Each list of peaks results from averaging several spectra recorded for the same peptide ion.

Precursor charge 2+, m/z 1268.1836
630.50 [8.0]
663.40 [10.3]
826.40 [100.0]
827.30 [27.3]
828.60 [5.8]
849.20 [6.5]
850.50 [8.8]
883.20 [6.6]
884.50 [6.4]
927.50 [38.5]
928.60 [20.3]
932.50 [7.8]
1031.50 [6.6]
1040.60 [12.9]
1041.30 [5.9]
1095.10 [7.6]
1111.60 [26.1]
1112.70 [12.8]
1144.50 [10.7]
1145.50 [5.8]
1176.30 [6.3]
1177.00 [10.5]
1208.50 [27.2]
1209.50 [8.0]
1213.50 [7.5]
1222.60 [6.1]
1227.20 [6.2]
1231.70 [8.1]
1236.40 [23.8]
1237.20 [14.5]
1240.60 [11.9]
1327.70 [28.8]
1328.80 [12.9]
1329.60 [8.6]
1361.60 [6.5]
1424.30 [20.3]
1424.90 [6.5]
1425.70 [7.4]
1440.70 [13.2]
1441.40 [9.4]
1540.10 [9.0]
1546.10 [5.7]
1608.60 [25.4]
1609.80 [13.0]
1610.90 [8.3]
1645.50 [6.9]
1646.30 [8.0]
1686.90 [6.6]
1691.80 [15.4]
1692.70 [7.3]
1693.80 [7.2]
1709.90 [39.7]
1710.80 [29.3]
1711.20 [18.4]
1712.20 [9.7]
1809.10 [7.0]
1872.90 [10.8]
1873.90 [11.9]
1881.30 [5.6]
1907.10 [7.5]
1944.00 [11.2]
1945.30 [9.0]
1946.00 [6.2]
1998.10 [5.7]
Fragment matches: 826.40 is y8, 1709.90 is b17, 927.50 is y9, 1710.80 is b17 M+1, 1327.70 is y13, 827.30 is y8 M+1, 1208.50 is b12, 1111.60 is y11, 1608.60 is b16, 928.60 is y9 M+1, 1691.80 is b17-H2O, 1440.70 is y14, 1328.80 is y13 M+1, 1040.60 is y10, 1112.70 is y11 M+1, 1240.60 is y12, 1873.90 is y18 M+1, 1944.00 is y19, 1872.90 is y18, 663.40 is b7, 1209.50 is b12 M+1, 1686.90 is y16, 849.20 is b9, 1176.30 is y23^2+, 1222.60 is y12-H2O, 1998.10 is y20-NH3
Peptide candidates:
  ALHQAAAGEM[+15.9949]VLSEALTPVLAASLR	99%
Cleavages seen: 11 of 24; Stretches of unproven order: A1-L2, H3-A6, G8-E9, M10-V11, P18-R25

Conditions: The sample originates from Escherichia coli. Ions fragmented via CID. Fragments were measured at unit resolution, so match them within 0.5 m/z.